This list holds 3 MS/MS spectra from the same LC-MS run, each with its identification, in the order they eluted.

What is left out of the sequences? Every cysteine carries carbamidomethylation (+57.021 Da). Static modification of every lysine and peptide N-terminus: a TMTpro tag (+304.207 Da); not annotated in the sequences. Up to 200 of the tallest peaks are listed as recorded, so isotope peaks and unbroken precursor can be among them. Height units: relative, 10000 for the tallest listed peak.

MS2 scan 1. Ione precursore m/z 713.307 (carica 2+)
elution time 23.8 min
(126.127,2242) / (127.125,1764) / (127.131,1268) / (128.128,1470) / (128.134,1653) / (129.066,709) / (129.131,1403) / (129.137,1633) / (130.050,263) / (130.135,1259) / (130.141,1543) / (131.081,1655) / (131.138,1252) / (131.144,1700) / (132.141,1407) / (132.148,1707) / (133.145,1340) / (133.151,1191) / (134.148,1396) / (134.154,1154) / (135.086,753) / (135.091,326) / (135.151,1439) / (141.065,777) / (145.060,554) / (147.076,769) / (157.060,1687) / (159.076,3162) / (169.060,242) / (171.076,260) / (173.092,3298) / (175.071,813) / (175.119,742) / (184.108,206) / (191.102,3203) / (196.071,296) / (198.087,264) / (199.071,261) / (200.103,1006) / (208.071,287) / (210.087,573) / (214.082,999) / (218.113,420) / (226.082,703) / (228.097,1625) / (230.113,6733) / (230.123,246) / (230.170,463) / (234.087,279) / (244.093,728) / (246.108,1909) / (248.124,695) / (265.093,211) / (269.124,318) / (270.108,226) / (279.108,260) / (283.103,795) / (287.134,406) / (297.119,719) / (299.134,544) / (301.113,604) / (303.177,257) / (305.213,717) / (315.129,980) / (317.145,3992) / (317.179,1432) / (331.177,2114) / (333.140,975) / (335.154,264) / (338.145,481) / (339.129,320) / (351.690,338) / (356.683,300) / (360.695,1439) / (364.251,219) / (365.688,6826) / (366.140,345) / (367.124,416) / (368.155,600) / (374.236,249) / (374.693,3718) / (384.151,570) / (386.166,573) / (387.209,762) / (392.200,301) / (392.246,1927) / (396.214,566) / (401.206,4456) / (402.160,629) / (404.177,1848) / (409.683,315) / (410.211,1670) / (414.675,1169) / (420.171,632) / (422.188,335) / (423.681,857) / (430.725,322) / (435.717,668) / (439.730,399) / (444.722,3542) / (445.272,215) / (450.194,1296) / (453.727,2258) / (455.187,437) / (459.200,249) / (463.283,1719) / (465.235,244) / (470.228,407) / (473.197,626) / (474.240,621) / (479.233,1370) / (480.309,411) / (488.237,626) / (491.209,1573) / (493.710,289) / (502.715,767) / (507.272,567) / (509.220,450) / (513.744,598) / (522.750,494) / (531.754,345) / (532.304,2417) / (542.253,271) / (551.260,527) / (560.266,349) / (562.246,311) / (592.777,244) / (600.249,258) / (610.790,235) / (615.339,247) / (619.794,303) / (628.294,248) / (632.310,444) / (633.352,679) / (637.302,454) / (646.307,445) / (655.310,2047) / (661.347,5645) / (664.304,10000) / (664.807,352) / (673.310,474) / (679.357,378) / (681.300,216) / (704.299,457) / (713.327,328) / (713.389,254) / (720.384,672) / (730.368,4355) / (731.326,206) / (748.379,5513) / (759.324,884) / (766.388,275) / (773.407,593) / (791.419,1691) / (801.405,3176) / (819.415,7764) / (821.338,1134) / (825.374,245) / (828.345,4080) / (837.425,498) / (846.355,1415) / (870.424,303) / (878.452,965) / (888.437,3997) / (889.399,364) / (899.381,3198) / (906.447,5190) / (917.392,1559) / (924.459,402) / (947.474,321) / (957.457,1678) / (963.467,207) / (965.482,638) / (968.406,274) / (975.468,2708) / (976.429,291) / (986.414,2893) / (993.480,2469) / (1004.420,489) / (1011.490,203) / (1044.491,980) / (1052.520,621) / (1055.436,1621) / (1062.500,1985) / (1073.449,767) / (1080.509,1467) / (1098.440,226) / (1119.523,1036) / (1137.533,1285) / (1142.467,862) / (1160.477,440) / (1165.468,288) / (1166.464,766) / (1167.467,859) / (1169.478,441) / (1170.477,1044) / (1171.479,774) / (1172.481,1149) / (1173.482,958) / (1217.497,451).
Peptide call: SAS[+79.9663]ESASSSGTA
Posterior probability: 0.99
Formula: C46[13C]7H90N13[15N]2O28P
Matched intensity: 46%
Backbone bonds with an ion: 9 of 11
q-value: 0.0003
Species: Homo sapiens
Order not shown by the fragments: S3-E4, T11-A12
Interpreted peaks: 126.13 reporter, 127.13 reporter, 127.13 reporter, 128.13 reporter, 128.13 reporter, 129.13 reporter, 129.14 reporter, 130.14 reporter, 130.14 reporter, 131.14 reporter, 131.14 reporter, 132.14 reporter, 132.15 reporter, 133.15 reporter, 133.15 reporter, 134.15 reporter, 134.15 reporter, 135.15 reporter, 173.09 y2-H2O, 191.10 y2, 228.10 internal SAS-H2O, 230.11 y3-H2O, 246.11 internal SAS, 248.12 y3, 305.21 tag ion, 317.15 y4-H2O, 333.14 internal SASS, 335.15 y4, 364.25 a1, 392.25 b1, 404.18 y5-H2O, 422.19 y5, 445.27 b2-H2O, 463.28 b2, 491.21 y6-H2O, 509.22 y6, 532.30 b3-H3PO4, 562.25 y7-H2O, 661.35 b4-H3PO4, 704.30 precursor-H2O^2+, 731.33 a4, 748.38 b5-H3PO4, 759.32 b4, 819.42 b6-H3PO4, 828.35 b5-H2O, 846.36 b5, 889.40 a6, 899.38 b6-H2O, 906.45 b7-H3PO4, 917.39 b6, 976.43 a7, 986.41 b7-H2O, 993.48 b8-H3PO4, 1004.42 b7, 1073.45 b8-H2O, 1080.51 b9-H3PO4, 1137.53 b10-H3PO4, 1160.48 b9-H2O, 1217.50 b10-H2O

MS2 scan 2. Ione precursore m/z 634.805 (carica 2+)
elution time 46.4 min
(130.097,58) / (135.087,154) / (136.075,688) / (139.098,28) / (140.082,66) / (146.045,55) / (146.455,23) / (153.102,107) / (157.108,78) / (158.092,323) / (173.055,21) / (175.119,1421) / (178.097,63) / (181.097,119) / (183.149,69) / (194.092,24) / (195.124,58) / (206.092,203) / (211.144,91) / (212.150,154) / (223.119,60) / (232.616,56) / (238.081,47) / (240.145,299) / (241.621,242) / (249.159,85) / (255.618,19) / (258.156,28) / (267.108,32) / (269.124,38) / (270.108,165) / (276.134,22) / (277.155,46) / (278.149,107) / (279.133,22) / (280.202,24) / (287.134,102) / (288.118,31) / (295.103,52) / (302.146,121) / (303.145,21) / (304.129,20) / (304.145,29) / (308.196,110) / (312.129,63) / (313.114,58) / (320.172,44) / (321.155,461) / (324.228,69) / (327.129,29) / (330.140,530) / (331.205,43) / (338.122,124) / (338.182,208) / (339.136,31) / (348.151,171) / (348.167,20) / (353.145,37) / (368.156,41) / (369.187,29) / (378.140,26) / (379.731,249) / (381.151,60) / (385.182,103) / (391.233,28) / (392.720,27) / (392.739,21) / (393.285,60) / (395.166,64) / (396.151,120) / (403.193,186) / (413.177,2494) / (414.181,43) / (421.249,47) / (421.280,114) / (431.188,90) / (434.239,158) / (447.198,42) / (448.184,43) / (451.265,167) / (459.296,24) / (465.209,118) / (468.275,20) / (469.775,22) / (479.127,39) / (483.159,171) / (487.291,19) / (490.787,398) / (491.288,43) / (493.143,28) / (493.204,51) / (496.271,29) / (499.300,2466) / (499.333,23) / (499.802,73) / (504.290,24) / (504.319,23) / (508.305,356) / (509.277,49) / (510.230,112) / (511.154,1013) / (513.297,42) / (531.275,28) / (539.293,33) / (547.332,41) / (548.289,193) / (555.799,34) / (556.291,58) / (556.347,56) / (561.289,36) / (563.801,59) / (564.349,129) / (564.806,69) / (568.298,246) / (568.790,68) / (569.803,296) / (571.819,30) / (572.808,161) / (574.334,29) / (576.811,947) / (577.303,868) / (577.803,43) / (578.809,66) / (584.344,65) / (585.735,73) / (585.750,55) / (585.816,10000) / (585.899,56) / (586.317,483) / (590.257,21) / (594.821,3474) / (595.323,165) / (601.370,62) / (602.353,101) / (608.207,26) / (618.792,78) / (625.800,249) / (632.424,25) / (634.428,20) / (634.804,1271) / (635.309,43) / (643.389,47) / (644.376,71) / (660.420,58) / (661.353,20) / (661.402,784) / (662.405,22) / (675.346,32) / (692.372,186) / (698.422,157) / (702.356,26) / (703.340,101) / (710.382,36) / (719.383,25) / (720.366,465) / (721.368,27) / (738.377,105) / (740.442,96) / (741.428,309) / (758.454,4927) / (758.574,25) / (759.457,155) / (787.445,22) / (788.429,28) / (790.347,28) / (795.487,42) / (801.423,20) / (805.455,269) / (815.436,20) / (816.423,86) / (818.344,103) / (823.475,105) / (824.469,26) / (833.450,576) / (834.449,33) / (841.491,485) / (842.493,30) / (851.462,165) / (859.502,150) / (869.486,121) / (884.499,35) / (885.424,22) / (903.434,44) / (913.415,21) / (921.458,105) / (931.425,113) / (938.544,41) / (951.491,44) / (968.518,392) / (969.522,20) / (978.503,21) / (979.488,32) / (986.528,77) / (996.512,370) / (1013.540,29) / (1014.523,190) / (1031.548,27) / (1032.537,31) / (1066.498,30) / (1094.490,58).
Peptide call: T[+79.9663]GQM[+15.9949]LYR
Posterior probability: 0.95
Formula: C45[13C]7H87N12[15N]2O18PS
Matched intensity: 36%
Backbone bonds with an ion: 3 of 6
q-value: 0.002
Species: Homo sapiens
Order not shown by the fragments: T1-M4
Interpreted peaks: 136.08 Imm-Y, 157.11 y1-H2O, 158.09 y1-NH3, 175.12 y1, 320.17 y2-H2O, 321.16 y2-NH3, 338.18 y2, 434.24 y3-NH3, 451.27 y3, 585.82 precursor-H3PO4^2+, 586.32 precursor-H3PO4^2+ isotope, 625.80 precursor-H2O^2+, 634.80 precursor^2+, 635.31 precursor^2+ isotope, 719.38 y6-CH4SO, 720.37 b4-H3PO4, 721.37 b4-H3PO4 isotope, 790.35 a4, 818.34 b4, 833.45 b5-H3PO4, 834.45 b5-H3PO4 isotope, 903.43 a5, 913.42 b5-H2O, 931.43 b5, 996.51 b6-H3PO4, 1066.50 a6, 1094.49 b6

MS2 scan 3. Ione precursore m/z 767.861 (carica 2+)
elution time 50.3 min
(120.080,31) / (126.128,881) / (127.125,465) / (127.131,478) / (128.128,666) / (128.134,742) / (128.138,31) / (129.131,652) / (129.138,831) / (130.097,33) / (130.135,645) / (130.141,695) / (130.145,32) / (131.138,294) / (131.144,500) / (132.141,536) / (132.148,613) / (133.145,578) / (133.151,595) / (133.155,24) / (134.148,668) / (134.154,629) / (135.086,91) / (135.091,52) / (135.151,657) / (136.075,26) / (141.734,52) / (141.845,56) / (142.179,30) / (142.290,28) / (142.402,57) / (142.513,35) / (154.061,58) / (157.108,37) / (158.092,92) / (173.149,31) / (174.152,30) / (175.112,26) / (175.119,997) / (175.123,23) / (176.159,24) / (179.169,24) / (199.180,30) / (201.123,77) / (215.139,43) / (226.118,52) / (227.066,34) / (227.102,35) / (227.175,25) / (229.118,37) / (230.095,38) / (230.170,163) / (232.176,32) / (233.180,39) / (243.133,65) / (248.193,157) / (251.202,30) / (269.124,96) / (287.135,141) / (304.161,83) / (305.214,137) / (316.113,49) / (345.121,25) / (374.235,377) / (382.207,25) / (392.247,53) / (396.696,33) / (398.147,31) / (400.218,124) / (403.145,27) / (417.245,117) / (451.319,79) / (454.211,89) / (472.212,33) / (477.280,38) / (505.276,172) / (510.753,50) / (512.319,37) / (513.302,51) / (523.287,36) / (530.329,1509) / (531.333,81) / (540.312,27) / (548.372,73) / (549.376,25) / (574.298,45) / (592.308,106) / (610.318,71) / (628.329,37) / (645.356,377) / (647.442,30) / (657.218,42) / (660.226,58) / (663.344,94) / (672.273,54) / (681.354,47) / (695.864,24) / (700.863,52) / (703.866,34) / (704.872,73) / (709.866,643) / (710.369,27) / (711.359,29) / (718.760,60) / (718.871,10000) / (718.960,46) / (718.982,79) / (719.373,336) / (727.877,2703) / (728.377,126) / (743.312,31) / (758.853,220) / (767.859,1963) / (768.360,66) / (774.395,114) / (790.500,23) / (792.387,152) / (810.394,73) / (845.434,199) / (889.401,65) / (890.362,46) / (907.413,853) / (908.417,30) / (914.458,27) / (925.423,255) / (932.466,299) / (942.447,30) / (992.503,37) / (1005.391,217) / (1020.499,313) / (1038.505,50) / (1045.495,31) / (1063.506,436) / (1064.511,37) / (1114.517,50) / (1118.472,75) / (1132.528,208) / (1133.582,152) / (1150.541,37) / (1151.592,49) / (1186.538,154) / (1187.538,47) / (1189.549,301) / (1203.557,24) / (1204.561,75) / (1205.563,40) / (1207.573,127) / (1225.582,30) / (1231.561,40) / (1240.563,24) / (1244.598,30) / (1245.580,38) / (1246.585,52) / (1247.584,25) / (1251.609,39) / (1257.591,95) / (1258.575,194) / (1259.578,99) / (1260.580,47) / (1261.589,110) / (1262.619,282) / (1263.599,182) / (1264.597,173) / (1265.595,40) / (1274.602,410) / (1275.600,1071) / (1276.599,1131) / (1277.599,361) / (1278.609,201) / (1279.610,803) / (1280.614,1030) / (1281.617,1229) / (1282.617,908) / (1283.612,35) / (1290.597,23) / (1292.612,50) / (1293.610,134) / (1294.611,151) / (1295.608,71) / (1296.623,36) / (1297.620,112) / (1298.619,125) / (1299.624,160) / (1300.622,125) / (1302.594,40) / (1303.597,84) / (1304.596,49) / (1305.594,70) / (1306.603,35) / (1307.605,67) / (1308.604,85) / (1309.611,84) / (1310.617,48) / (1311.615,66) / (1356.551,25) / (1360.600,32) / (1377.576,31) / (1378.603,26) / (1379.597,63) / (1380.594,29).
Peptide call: S[+79.9663]MSAEDLLER
Posterior probability: 0.99
Formula: C54[13C]7H105N14[15N]2O25PS
Matched intensity: 63%
Backbone bonds with an ion: 9 of 9
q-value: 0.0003
Species: Homo sapiens
Order not shown by the fragments: none
Interpreted peaks: 126.13 reporter, 127.13 reporter, 127.13 reporter, 128.13 reporter, 128.13 reporter, 128.14 reporter, 129.13 reporter, 129.14 reporter, 130.14 reporter, 130.14 reporter, 130.15 reporter, 131.14 reporter, 131.14 reporter, 132.14 reporter, 132.15 reporter, 133.15 reporter, 133.15 reporter, 133.16 reporter, 134.15 reporter, 134.15 reporter, 135.15 reporter, 157.11 y1-H2O, 158.09 y1-NH3, 175.12 y1, 199.18 internal LL-CO, 201.12 internal DL-CO, 215.14 internal LE-CO, 227.18 internal LL, 229.12 internal DL, 243.13 internal LE, 287.14 y2-NH3, 304.16 y2, 305.21 tag ion, 316.11 internal AED, 400.22 y3-NH3, 403.15 internal SAED, 417.25 y3, 472.21 b1, 505.28 b2-H3PO4, 512.32 y4-H2O, 513.30 y4-NH3, 530.33 y4, 531.33 y4 isotope, 592.31 b3-H3PO4, 628.33 y5-NH3, 645.36 y5, 663.34 b4-H3PO4, 672.27 b3-H2O, 718.87 precursor-H3PO4^2+, 719.37 precursor-H3PO4^2+ isotope, 743.31 b4-H2O, 758.85 precursor-H2O^2+, 767.86 precursor^2+, 768.36 precursor^2+ isotope, 774.40 y6, 792.39 b5-H3PO4, 845.43 y7, 890.36 b5, 907.41 b6-H3PO4, 908.42 b6-H3PO4 isotope, 914.46 y8-H2O, 932.47 y8, 1005.39 b6, 1020.50 b7-H3PO4, 1045.50 y9-H2O, 1063.51 y9, 1064.51 y9 isotope, 1118.47 b7, 1133.58 b8-H3PO4, 1203.56 a8, 1231.56 b8, 1262.62 b9-H3PO4, 1360.60 b9

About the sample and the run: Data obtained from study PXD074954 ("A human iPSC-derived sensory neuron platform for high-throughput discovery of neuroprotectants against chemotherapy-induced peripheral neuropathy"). Sample organism: Homo sapiens. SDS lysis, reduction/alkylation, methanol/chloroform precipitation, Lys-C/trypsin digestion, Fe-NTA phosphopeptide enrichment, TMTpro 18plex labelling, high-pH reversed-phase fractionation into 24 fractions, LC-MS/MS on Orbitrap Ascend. Sample details: run type: fraction series; extract: Fe-NTA phosphopeptide enrichment; fraction: 7. Enzymatic digestion was performed using trypsin. Mass spectrometer Orbitrap Ascend, fragmentation HCD.